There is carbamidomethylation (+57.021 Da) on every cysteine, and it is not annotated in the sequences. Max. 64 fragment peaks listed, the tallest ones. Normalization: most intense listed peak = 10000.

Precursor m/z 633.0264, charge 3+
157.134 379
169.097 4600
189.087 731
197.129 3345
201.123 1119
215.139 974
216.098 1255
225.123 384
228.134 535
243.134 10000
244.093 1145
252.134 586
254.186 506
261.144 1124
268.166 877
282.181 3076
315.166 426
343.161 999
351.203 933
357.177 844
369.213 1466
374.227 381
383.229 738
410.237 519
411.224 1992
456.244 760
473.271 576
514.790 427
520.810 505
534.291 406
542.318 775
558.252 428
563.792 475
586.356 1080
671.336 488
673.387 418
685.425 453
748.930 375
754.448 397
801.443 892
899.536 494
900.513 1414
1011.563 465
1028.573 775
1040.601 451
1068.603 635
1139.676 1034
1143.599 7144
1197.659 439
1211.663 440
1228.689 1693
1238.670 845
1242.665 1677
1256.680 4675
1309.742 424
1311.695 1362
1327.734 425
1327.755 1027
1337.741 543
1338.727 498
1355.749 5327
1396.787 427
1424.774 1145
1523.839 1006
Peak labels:
261.144 y(2)
374.227 y(3)
542.318 y(5)
473.271 b(4)
586.356 b(5)
673.387 b(6)
801.443 b(7)
900.513 b(8)
1028.573 b(9)
514.790 b(9)^2
1143.599 b(10)
1256.680 b(11)
1355.749 b(12)
1523.839 b(14)
243.134 y(2)-H2O
456.244 b(4)-NH3
228.134 b(4)-H2O^2
563.792 b(10)-NH3^2
1238.670 b(11)-H2O
1337.741 b(12)-H2O
1338.727 b(12)-NH3
189.087 a(2)
1228.689 a(11)
1327.755 a(12)
169.097 int(PA)
197.129 int(VP)
201.123 int(IS)
216.098 int(SQ)
244.093 int(QD)
268.166 int(VPA)
282.181 int(PAL)
315.166 int(SQV)
343.161 int(VQD)
357.177 int(QDI)
411.224 int(PALE)
Likeliest peptide: SEKKISQVQDIVPALEL 99%
Modifications: none | Calculated monoisotopic mass: 1896.0568 Da | Precursor error: +0.3 ppm | Share of listed intensity explained: 77% | Backbone bonds with an ion: 11 of 16 | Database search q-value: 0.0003 | Measured neutral mass: 1896.057 Da

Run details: The sample was taken from Caenorhabditis elegans. Experimental condition: strain: syp-4::ha(ie29); gfp::cosa-1(meIs8); genotype: HA-tagged SYP-4, GFP-tagged COSA-1; material: meiotic nuclei from germline; time: young adult (48 hours after L1); medium: peptone-enriched nematode growth medium with E. coli OP50; treatment: bait: anti-HA antibody (SYP-4::HA); extract: anti-HA immunoprecipitation, in-gel digestion. Enzyme: chymotrypsin.